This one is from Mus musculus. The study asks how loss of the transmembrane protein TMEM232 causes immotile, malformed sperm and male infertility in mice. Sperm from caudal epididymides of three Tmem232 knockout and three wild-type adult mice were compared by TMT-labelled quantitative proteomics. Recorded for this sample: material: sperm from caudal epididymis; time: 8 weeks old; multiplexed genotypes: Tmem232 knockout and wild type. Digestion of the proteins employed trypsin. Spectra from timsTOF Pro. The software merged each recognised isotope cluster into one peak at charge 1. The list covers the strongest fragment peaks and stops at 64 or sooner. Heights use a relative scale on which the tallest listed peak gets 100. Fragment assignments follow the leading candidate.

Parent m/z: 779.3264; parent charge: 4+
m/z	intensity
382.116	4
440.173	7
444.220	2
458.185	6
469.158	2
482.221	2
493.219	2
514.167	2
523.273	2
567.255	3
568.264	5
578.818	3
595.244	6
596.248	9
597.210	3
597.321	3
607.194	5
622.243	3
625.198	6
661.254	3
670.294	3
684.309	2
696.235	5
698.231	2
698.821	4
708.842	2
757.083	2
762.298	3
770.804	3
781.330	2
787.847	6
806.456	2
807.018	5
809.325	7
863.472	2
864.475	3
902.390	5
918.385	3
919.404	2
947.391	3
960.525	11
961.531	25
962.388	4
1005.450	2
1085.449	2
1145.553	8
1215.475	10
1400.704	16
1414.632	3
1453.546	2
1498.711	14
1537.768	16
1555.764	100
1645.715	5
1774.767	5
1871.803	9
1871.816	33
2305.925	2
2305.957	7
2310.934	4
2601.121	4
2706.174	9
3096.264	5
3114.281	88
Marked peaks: 444.220 y_4 | 482.221 internal ALHC[Carbamidomethyl] | 514.167 b_4 | 597.210 a_5 | 607.194 b_5-H2O | 622.243 b_10++ | 625.198 b_5 | 670.294 y_18+++ | 696.235 b_6 | 698.821 y_13-H2O++ | 762.298 b_13-NH3++ | 770.804 b_13++ | 781.330 a_7 | 787.847 y_14++ | 807.018 y_21+++ | 809.325 b_7 | 1145.553 y_10 | 1414.632 y_13 | 1645.715 y_15 | 1774.767 y_16 | 1871.816 y_17 | 2305.957 y_20 | 2601.121 y_23 | 3114.281 parent
Best match: C[Carbamidomethyl]EHSQ[Ammonia-loss]ALHC[Carbamidomethyl]HPEAC[Carbamidomethyl]GPDATC[Carbamidomethyl]VNRPDGR (about even)